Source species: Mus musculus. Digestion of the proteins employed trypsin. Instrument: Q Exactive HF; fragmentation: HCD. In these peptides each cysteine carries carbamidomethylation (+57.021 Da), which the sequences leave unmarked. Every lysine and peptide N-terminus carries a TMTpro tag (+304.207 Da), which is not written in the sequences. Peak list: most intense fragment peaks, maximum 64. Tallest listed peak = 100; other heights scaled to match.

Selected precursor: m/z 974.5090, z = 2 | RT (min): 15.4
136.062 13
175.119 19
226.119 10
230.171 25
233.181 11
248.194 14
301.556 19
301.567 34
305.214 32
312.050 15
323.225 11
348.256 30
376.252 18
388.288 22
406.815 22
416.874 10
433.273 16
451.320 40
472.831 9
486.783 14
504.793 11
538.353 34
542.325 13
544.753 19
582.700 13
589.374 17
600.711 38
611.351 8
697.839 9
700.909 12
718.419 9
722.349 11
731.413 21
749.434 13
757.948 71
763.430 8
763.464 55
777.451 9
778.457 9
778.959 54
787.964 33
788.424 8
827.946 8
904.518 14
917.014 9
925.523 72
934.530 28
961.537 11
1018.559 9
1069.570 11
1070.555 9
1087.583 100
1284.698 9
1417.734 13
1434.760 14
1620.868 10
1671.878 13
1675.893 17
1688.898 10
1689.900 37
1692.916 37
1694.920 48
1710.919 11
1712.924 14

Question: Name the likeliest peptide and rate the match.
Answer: QRESVGGS(+79.97)PQSK
Chance of being right: 99%

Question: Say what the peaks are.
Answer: 305.214: cleaved tag | 433.273: b1 | 451.320: y1 | 538.353: y2 | 589.374: b2 | 718.419: b3 | 763.464: y4 | 788.424: b4-NH3 | 904.518: b5 | 925.523: p-H3PO4^2 | 961.537: b6 | 1018.559: b7 | 1087.583: b8-H3PO4

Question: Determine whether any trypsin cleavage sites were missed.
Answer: No cut occurred after R2, so the count is 1.

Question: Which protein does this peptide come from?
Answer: Dematin (Dmtn, Q9WV69), residues 149 to 160.

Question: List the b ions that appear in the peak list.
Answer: b1, b2, b3, b5, b6 and b7.